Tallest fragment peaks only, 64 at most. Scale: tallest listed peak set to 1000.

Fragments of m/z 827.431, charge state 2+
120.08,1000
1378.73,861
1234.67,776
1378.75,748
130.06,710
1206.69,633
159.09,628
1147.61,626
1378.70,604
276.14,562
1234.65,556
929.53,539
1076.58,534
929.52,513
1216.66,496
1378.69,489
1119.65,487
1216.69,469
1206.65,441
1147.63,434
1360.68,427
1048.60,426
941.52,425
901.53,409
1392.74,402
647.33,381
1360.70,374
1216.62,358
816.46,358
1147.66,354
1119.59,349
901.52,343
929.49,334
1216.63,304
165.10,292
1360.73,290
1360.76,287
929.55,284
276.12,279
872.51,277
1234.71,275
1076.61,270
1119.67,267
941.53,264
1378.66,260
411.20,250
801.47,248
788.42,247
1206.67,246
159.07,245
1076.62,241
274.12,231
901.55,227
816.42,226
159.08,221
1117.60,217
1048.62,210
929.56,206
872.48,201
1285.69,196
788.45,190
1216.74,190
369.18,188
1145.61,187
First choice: FQPSRSIIFASWSAG - 0.90
PTMs: none; Calculated monoisotopic mass: 1652.8311 Da; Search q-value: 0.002; From protein: Transferrin receptor protein 1 (TFRC, P02786); Neutral mass: 1652.847 Da; Order not fixed by the main ion series: F1-Q2, P3-I7, W12-G15
Explained peaks: 120.08: imm. F, 159.09: imm. W, 276.14: b2, 816.42: b7, 901.52: a8, 929.52: b8, 1048.60: a9, 1076.58: b9, 1147.63: b10, 1206.65: a11, 1216.63: b11-H2O, 1234.65: b11, 1360.70: y13-H2O, 1378.70: y13

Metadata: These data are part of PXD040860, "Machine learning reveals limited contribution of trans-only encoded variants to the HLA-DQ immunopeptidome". Derived from Homo sapiens. Recorded for this sample: run type: fraction series; strain: IHW09043; material: HLA-homozygous B lymphoblastoid cells; medium: RPMI with 15% fetal bovine serum and sodium pyruvate; extract: HLA-DQ-bound peptides (SPVL3 antibody affinity eluate); fraction: RP-HPLC fraction 25. These peptides were analyzed without prior protease digestion. The measurements were made on TripleTOF 5600.